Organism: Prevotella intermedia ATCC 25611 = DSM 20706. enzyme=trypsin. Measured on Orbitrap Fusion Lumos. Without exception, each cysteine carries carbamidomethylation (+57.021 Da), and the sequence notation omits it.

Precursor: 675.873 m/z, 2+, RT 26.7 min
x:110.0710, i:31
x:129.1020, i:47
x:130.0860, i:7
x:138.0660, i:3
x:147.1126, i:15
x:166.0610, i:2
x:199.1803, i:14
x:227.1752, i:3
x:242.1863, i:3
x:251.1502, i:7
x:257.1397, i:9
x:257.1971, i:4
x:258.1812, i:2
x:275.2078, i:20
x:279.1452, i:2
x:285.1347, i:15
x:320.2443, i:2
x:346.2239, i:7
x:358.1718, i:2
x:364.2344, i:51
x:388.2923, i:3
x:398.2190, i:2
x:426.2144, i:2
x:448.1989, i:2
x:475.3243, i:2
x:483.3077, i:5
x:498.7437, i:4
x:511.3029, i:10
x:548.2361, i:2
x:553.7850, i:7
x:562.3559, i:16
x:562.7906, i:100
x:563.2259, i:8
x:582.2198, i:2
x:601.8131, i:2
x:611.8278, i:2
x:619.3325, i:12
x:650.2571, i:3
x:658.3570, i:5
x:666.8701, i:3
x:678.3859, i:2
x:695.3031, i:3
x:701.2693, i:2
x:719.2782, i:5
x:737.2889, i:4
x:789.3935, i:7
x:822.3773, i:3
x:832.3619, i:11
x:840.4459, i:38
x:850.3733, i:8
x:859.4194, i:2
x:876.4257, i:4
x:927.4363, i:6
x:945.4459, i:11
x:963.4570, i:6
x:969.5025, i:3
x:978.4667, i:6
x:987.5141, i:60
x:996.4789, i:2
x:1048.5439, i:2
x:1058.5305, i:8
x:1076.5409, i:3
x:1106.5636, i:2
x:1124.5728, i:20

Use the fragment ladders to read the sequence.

Precursor m/z = 675.873, charge = 2+, neutral mass = 1349.731 Da.

y series read C-terminus first; origin at water plus a proton (19.018):
y1 147.1126: +128.0948 = K
y2 275.2078: +128.0952 = K
y3 388.2923: +113.0845 = L/I
y4 475.3243: +87.0320 = S
y5 562.3559: +87.0316 = S
y7 840.4459: +278.0900 = tentatively D + Y, or F + M, or M + M(+15.99), order unknown
y8 987.5141: +147.0682 = F
y9 1124.5728: +137.0587 = H
From: last y ion; to: whole peptide (MH+); difference: 226.17 = a mass that would fit L/I + L/I

The b ladder begins at 1.007 (a proton) and is read from the N-terminus:
b2 227.1752: +226.1679 = a mass that would fit L/I + L/I
b3 364.2344: +137.0592 = H
b4 511.3029: +147.0685 = F
b6 789.3935: +278.0906 = tentatively D + Y, or F + M, or M + M(+15.99), order unknown
b7 876.4257: +87.0322 = S
b8 963.4570: +87.0313 = S
b9 1076.5409: +113.0839 = L/I
Final b -> MH+ less water: 256.19 = a mass that would fit K + K

Result: [226.1679 Da]HF[278.0906 Da]SSLKK, incomplete where a mass is shown. Read L as L or I.

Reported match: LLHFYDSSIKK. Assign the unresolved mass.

Gap 226.1679 -> LL (226.168)
Gap 278.0906 -> YD (278.090)
Total: 1349.734 Da calculated, 1349.731 Da from the precursor.

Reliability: 0.99
Assignments: {"562.7906": "y9++", "987.5141": "y8", "364.2344": "b3", "129.1020": "y1-H2O", "840.4459": "y7", "110.0710": "H immonium", "275.2078": "y2", "1124.5728": "y9", "562.3559": "y5", "285.1347": "int. HF", "147.1126": "y1", "199.1803": "a2", "619.3325": "y10++", "945.4459": "b8-H2O", "511.3029": "b4", "257.1397": "int. HF-CO", "1058.5305": "b9-H2O", "563.2259": "int. HFYD", "789.3935": "b6", "346.2239": "b3-H2O", "251.1502": "int. LH", "130.0860": "y1-NH3", "553.7850": "y9-H2O++", "963.4570": "b8", "483.3077": "a4", "876.4257": "b7", "257.1971": "y2-H2O", "1076.5409": "b9", "242.1863": "int. IK", "666.8701": "p-H2O++", "388.2923": "y3", "227.1752": "b2", "969.5025": "y8-H2O", "398.2190": "int. LHF", "1106.5636": "y9-H2O", "1048.5439": "a9", "475.3243": "y4", "258.1812": "y2-NH3", "448.1989": "int. HFY"}